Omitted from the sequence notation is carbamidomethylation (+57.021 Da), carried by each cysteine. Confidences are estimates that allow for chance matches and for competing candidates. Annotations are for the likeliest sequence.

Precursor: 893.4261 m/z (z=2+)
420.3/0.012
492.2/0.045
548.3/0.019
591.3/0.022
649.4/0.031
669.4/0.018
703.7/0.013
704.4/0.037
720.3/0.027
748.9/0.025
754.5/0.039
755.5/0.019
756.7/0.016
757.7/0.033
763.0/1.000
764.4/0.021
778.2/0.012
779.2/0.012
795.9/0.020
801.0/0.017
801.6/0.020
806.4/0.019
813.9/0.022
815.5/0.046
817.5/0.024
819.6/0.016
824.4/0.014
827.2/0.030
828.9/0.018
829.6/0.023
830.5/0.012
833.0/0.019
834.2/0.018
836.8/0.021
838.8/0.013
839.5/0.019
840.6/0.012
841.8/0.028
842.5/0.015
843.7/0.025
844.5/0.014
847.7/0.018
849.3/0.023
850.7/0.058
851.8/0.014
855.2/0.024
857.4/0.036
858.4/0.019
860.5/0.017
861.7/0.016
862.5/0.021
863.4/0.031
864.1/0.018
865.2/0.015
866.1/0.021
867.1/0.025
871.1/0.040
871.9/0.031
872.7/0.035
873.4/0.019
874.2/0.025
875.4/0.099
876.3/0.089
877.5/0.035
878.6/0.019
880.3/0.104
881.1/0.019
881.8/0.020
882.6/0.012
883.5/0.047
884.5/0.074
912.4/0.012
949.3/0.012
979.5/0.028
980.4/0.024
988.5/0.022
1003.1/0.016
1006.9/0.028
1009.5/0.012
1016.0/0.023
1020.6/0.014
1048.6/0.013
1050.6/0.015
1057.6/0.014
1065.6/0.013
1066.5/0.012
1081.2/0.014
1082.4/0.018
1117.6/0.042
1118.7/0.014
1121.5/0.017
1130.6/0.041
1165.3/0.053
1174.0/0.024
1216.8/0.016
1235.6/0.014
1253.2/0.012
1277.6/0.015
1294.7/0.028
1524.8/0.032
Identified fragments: 492.2 y4 | 591.3 y5 | 704.4 y6 | 817.5 y7 | 988.5 y9 | 1117.6 y10 | 1524.8 y14 | 763.0 y14^2 | 1294.7 b12 | 857.4 y8-NH3 | 858.4 y8-NH3+i | 1118.7 y10+i
Proposed peptides:
1. CTPPNVENGILVSDN[Deamidated]R - secure
Formula: C73H120N22O28S
Precursor error: +0.7 ppm
Intensity explained: 38%
Cleavages seen: 7 of 15
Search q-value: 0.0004
Neutral mass: 1784.838 Da

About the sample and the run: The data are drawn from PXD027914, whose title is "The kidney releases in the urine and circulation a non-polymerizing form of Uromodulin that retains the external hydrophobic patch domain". Species: Homo sapiens. Experimental condition: method: Orbitrap Fusion Lumos, trypsin digest, CID. Proteolytic enzyme: trypsin. Spectra were acquired by CID fragmentation. Fragment masses are of low resolution, good to about 0.5 m/z.